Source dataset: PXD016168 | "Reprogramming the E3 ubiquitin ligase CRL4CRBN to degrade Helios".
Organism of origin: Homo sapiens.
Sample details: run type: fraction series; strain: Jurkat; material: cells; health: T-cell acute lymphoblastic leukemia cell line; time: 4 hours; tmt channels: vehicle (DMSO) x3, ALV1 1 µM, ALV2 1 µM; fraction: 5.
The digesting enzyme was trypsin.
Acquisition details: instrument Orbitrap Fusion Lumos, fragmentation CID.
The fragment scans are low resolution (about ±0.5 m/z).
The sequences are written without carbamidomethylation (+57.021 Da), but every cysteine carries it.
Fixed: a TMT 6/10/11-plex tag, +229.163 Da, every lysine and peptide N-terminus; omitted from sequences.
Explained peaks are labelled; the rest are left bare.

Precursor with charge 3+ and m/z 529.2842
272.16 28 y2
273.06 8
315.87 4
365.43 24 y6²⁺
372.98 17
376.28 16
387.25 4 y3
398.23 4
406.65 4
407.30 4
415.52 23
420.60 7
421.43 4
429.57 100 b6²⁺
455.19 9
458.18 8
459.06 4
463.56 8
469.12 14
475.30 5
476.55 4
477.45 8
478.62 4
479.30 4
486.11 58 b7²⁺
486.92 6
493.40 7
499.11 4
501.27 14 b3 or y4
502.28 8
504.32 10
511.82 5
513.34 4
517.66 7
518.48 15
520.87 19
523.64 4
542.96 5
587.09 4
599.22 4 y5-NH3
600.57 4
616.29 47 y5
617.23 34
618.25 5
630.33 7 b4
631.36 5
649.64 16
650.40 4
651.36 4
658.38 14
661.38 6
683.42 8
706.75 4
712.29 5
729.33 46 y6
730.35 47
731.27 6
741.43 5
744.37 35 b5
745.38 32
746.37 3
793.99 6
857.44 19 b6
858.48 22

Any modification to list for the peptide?
The answer is no.

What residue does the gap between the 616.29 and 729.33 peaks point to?
Measured gap 113.04 versus residue mass 113.08: a match to leucine or isoleucine (L/I).

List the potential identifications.
GTIENILDNDPR (99%)

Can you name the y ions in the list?
y2, y3, y5 and y6.

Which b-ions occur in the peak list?
b4, b5, b6 and b7.

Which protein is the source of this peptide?
M-phase inducer phosphatase 1 (CDC25A, P30304), residues 324 to 335.

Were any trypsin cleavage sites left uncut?
None were missed.